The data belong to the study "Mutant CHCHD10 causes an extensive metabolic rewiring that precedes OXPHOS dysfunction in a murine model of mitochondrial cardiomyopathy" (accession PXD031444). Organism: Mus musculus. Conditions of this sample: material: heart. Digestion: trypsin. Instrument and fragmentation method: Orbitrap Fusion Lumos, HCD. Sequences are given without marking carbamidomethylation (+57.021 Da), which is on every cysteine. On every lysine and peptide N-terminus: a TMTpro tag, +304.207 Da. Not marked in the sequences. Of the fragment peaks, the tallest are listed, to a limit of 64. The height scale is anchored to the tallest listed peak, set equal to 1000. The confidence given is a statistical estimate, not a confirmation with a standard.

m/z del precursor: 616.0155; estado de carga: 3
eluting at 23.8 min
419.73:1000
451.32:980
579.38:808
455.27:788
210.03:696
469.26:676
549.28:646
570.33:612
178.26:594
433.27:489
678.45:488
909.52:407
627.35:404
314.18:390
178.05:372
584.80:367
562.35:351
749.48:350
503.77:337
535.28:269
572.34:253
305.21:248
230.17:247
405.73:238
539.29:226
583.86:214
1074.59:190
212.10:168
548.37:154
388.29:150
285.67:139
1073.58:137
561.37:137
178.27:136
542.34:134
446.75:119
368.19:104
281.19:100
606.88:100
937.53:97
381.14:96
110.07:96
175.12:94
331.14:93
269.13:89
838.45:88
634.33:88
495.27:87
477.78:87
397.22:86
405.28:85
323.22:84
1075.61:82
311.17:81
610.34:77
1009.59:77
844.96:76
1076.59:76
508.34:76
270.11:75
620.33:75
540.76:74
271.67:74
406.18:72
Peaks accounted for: y(1) = 451.32, y(2) = 579.38, y(3) = 678.45, y(4) = 749.48, y(5) = 909.52, y(5)++ = 455.27, b(1) = 433.27, b(2) = 570.33, b(2)++ = 285.67, b(3) = 627.35, b(3)++ = 314.18, b(5) = 838.45, b(5)++ = 419.73, b(6) = 937.53, b(6)++ = 469.26, b(7)++ = 549.28, b(8)++ = 584.80, b(9)++ = 634.33, y(2)-H2O = 561.37, y(2)-NH3 = 562.35, y(5)-NH3++ = 446.75, b(7)-NH3++ = 540.76, a(1) = 405.28, a(2) = 542.34, int. PN = 212.10, int. GPN = 269.13, int. PNV = 311.17, int. VCA = 331.14, int. GPNV = 368.19, int. HGPN = 406.18, immonium H = 110.07, whole tag = 305.21
Potential peptides:
- QHGPNVCAVQK (0.99)
Calculated monoisotopic mass: 1845.0176 Da; Precursor error: +3.8 ppm; Matched intensity: 65%; Backbone bonds with an ion: 9 of 10; Taxon: Mus musculus; Precursor neutral mass: 1845.025 Da; Order not shown by the fragments: P4-N5